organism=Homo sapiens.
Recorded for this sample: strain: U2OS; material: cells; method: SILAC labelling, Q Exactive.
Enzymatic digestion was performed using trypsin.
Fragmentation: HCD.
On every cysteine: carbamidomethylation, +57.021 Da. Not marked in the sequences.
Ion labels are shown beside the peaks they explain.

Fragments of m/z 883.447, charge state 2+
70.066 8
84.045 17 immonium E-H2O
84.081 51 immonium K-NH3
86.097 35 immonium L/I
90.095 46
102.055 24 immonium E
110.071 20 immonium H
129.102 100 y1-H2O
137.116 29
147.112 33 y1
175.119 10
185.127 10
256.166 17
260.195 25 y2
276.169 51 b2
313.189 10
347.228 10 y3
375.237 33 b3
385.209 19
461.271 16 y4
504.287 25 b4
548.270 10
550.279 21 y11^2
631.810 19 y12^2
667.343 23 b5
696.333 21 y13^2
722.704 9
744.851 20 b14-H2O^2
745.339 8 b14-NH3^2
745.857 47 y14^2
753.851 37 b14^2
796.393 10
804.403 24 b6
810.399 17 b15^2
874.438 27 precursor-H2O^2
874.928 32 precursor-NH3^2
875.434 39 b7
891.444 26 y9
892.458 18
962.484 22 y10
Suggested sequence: FKVEYHAGGSTQNSIK, probability 0.99
Mods: none
Formula: C78H120N22O25
Protein's organism: Homo sapiens
Measured neutral mass: 1764.879 Da
Residues whose order the peaks leave open: F1-K2, G8-Q12